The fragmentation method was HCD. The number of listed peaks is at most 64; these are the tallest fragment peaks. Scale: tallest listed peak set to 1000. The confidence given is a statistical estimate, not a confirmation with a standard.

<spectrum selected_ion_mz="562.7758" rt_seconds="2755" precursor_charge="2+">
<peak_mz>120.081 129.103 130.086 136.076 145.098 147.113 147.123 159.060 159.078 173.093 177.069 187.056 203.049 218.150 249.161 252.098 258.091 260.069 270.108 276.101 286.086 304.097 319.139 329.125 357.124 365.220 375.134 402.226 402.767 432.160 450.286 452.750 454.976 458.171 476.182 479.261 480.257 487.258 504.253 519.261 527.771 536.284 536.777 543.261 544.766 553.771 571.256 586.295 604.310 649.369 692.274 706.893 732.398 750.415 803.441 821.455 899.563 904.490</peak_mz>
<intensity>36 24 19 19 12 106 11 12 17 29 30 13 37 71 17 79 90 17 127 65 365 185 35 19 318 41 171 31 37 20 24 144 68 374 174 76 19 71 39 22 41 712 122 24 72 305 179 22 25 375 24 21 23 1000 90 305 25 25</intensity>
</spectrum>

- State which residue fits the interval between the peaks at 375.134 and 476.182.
  Between the peaks lies a gap of 101.048, matching threonine (T), for which the residue mass is 101.048.

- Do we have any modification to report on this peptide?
  Yes; acetylation on the N-terminus and carbamidomethylation on C1.

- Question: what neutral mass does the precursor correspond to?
  1123.537 Da, the result of (m/z minus 1.00728) times 2.

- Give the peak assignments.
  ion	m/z
immonium F	120.081
y1-H2O	129.103
y1-NH3	130.086
int(TA-CO)	145.098
y1	147.113
int(TA)	173.093
b1	203.049
y2	218.150
a2	276.101
b2-H2O	286.086
b2	304.097
int(GNF)	319.139
b3-H2O	357.124
y3	365.220
b3	375.134
y8-H2O^2	402.226
y9-H2O^2	452.750
b4-H2O	458.171
b4	476.182
y4	479.261
y5-NH3	519.261
y5	536.284
precursor-H2O^2	553.771
b5-H2O	571.256
y6	649.369
y7	750.415
y8-H2O	803.441
y8	821.455
y9-H2O	904.490

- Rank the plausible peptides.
  #1 [Acetyl]-C[Carbamidomethyl]TATLGNFAK - 99%

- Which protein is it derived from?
  Small ribosomal subunit protein uS5 (RPS2, P15880), residues 229 to 238.

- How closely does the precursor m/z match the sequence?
  The mass error is +3.4 ppm, as the calculated m/z is 562.7739.

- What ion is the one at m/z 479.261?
  Peak m/z 479.261 -> y4: the last 4 residues (NFAK), charge 1+.